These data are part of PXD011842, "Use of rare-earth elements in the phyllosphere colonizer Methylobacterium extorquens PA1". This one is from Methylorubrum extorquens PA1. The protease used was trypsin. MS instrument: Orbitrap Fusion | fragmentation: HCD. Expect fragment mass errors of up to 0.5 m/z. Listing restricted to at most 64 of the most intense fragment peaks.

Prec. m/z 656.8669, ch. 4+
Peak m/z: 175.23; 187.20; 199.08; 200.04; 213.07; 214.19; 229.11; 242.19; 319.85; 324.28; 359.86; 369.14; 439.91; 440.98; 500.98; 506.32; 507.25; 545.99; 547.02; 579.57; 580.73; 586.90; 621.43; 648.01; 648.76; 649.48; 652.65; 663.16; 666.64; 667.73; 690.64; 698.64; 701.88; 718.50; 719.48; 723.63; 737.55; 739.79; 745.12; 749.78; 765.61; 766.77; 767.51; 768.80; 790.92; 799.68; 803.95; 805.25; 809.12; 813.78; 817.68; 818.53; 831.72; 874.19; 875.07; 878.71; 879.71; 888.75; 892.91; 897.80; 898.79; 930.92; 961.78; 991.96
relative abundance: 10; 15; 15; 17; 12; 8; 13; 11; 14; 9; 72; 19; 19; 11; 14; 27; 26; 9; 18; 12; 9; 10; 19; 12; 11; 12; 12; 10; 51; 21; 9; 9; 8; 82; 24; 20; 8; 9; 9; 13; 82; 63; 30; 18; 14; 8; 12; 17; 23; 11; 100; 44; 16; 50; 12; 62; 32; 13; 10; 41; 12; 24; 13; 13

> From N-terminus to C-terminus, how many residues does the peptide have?
Length: 23 residues.

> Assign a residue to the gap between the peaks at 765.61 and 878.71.
gap=113.10; residue=leucine or isoleucine (L/I); residue mass=113.08

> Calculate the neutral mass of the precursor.
With 1.00728 as the proton mass, (m/z − 1.00728) × 4 = 2623.438 Da.

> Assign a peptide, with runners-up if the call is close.
- ADIRPIVIITSNNEKELPDAFLR (prob. 0.99)

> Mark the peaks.
175.23 = y(1); 506.32 = y(4); 621.43 = y(5); 718.50 = y(6); 359.86 = y(6)++; 831.72 = y(7); 666.64 = y(11)++; 723.63 = y(12)++; 817.68 = y(14)++; 874.19 = y(15)++; 930.92 = y(16)++; 187.20 = b(2); 765.61 = b(7); 878.71 = b(8); 439.91 = b(8)++; 547.02 = b(10)++; 897.80 = b(16)++; 649.48 = b(6)-NH3; 888.75 = b(16)-H2O++; 737.55 = a(7); 652.65 = precursor-H2O++++; 719.48 = y(6) isotope; 879.71 = b(8) isotope